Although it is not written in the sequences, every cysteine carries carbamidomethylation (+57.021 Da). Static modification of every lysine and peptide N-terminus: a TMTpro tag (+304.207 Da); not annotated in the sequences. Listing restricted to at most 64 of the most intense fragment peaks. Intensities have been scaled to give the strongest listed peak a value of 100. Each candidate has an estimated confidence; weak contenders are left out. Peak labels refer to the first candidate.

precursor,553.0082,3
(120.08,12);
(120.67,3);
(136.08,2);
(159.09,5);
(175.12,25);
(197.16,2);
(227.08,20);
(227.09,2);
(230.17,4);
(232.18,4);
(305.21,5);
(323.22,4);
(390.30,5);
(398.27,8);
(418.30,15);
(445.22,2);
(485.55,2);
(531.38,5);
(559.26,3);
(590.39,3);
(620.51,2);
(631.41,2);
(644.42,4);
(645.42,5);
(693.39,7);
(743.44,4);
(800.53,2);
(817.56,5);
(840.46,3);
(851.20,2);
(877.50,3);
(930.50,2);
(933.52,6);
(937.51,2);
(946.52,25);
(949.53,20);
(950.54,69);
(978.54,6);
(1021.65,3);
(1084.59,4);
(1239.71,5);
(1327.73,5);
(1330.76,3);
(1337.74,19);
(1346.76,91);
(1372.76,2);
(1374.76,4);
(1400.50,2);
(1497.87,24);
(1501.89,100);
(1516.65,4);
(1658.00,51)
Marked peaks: 175.12 (y1 +R); 817.56 (y4 +PIK); 1021.65 (y6 +GF); 1239.71 (y8 +SM); 418.30 (b1 +I); 693.39 (b4 +SMG); 840.46 (b5 +F); 937.51 (b6 +P); 590.39 (y2-17); 800.53 (y4-17); 390.30 (a1); 120.08 (imm(F)); 305.21 (cleaved tag)
Candidates:
1) ISMGFPIKR, very likely
PTMs: only the fixed ones
Monoisotopic mass: 1656.0042 Da
Precursor mass error: -0.9 ppm
Intensity explained: 15%
Bond coverage: 6 of 8
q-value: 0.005
Precursor neutral mass: 1656.003 Da

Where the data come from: Protease for the digest: trypsin. Spectra from Orbitrap Exploris 480. Charge deconvolution was applied to those fragments whose charge was readable.